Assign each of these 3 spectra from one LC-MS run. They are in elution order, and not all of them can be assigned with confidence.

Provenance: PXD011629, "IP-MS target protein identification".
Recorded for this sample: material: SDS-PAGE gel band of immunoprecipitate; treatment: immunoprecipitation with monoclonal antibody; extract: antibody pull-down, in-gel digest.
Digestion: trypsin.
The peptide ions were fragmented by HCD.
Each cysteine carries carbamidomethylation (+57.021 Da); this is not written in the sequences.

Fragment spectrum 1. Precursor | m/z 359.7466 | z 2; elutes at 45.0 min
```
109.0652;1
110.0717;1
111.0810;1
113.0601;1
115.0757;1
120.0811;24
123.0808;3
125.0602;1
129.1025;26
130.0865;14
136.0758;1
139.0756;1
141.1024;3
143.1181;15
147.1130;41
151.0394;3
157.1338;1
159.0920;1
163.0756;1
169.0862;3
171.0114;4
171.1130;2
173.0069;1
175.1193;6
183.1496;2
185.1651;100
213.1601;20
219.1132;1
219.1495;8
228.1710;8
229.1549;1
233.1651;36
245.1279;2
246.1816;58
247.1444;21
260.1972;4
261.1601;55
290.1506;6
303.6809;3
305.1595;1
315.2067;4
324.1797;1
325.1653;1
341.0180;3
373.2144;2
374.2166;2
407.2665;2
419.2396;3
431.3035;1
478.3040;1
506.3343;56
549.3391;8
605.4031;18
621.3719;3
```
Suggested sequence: no peptide assigned
Neutral mass: 717.479 Da

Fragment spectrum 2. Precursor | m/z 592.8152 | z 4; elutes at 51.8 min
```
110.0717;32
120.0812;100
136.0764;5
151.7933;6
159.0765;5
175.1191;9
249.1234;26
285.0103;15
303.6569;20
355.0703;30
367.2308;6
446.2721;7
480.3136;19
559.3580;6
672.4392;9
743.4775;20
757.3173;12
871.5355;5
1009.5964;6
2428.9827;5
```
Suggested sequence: QAARLAPEEMPTSRPSSLASLR
Assignment confidence: tentative, 60%
Neutral mass: 2367.232 Da
Explained peaks:
175.1191 → y1
446.2721 → y4
559.3580 → y5

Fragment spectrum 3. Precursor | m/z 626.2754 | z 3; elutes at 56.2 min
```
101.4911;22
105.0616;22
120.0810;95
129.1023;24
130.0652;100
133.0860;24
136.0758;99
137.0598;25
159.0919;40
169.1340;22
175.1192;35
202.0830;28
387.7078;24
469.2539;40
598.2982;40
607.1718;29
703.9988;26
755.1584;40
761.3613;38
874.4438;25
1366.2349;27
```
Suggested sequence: none found
Neutral mass: 1875.804 Da